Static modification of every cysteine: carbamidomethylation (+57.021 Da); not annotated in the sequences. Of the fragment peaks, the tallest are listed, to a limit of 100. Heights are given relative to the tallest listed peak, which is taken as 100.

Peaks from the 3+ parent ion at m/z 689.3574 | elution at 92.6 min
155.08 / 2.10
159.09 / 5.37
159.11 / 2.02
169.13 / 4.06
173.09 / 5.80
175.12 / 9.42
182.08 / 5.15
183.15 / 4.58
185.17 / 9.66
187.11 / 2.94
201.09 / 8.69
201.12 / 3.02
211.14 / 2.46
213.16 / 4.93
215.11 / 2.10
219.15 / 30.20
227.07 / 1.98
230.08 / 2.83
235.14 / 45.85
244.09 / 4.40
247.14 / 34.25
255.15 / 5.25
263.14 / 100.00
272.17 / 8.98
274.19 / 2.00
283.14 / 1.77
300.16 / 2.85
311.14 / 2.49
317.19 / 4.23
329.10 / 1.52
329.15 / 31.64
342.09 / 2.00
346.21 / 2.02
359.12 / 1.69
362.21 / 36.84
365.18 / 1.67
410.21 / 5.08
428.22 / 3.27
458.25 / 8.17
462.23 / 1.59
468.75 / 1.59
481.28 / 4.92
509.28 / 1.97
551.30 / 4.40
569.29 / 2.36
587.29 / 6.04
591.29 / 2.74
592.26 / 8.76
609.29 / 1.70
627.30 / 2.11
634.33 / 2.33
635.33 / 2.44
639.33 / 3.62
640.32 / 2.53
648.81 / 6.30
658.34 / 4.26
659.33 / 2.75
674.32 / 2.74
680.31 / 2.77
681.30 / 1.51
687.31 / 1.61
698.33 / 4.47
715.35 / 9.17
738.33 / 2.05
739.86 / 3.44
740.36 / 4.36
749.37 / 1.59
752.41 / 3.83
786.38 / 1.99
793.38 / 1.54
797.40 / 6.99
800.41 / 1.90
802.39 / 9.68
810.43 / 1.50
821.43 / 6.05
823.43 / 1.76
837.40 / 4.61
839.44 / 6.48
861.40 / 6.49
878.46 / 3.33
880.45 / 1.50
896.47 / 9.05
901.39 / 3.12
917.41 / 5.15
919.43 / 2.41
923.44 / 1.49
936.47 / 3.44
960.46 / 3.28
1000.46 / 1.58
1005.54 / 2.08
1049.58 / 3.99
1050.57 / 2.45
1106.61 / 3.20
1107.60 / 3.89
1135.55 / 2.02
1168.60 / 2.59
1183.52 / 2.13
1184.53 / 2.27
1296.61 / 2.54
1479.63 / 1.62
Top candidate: none found

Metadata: The biological material was derived from Bombyx mori. Protease for the digest: trypsin. Setup: Orbitrap Exploris 480, HCD.